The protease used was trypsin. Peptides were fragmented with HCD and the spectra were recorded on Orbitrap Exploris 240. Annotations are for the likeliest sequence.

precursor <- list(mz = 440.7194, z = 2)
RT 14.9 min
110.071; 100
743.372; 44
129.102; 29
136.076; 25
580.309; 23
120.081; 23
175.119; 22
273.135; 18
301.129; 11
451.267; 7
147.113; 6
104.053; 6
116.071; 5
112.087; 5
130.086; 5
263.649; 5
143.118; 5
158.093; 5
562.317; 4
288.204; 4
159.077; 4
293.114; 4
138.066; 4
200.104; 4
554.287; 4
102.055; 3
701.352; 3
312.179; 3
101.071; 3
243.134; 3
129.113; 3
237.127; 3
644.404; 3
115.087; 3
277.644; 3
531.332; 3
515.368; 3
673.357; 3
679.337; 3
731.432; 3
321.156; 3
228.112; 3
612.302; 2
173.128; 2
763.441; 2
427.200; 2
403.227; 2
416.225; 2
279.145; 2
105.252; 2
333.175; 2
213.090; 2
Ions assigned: 147.113 = y1; 580.309 = y5; 743.372 = y6; 301.129 = b2; 129.102 = y1-H2O; 130.086 = y1-NH3; 273.135 = a2; 110.071 = immonium H; 120.081 = immonium F; 136.076 = immonium Y
Putative peptide: HYNATFK 70%